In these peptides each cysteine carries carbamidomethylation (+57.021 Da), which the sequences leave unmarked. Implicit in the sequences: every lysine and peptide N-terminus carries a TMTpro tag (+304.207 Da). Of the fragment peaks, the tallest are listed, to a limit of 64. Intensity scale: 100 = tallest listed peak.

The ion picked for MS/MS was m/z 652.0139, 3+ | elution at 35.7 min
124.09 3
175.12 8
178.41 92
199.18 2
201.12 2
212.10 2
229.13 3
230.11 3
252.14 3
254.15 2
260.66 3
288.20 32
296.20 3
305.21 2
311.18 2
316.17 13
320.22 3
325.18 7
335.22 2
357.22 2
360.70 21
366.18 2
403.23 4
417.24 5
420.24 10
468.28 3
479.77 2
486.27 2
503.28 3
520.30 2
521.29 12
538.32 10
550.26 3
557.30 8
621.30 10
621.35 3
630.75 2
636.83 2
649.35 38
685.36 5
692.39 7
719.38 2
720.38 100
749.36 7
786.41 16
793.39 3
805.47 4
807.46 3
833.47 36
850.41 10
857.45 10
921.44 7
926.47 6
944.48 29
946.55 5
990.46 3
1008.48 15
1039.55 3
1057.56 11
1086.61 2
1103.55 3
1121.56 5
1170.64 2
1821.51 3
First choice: DTQALLSATQAM[+15.9949]DLR
Est. probability: 99%
Lower-ranked matches: n/a
Modified residues: oxidation on M12
Calculated monoisotopic mass: 1953.0162 Da
Precursor mass error: +1.9 ppm
Matched intensity: 67%
Bond coverage: 14 of 14
Source protein: Solute carrier family 26 member 6 (SLC26A6, Q9BXS9)
Location: 11-25
Taxon: Homo sapiens
Measured neutral mass: 1953.020 Da
Peak annotations: 175.12 (y1), 201.12 (internal LS), 212.10 (internal TQ-18), 230.11 (internal TQ), 288.20 (y2), 305.21 (cleaved tag), 366.18 (y6-18^2+), 403.23 (y3), 420.24 (b1), 486.27 (y4-64), 503.28 (b2-18), 521.29 (b2), 550.26 (y4), 557.30 (y5-64), 621.30 (y5), 621.35 (a3), 649.35 (b3), 685.36 (y6-64), 692.39 (a4), 720.38 (b4), 749.36 (y6), 786.41 (y7-64), 805.47 (a5), 833.47 (b5), 850.41 (y7), 857.45 (y8-64), 921.44 (y8), 944.48 (y9-64), 946.55 (b6), 990.46 (y9-18), 1008.48 (y9), 1057.56 (y10-64), 1086.61 (b8-18), 1103.55 (y10-18), 1121.56 (y10), 1170.64 (y11-64)

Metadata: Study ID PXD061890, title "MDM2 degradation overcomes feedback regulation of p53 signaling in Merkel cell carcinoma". Origin (species): Homo sapiens. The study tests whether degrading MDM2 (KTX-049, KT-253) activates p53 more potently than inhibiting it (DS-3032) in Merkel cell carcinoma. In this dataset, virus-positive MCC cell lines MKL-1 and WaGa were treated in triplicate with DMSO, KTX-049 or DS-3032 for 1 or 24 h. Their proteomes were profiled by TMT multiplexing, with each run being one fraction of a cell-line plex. Digestion protease: trypsin. The instrument was Orbitrap Fusion Lumos, and the fragmentation method was HCD.